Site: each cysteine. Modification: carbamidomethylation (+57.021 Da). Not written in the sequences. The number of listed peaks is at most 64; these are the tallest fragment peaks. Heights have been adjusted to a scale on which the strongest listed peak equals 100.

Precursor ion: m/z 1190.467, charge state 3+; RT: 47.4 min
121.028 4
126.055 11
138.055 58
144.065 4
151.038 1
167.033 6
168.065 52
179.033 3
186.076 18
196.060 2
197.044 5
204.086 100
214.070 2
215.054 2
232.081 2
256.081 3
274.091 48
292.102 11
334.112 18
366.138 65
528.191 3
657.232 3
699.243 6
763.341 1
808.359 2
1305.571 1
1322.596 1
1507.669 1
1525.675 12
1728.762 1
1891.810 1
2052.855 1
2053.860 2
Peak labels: no assignments
Likeliest peptide: none found

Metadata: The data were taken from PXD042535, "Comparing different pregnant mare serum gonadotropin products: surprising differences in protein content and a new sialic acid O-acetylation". The origin of the sample is Equus caballus. Conditions of this sample: material: pregnant mare serum gonadotropin product; product: company D. Digestion protease: trypsin. Data were collected on Q Exactive.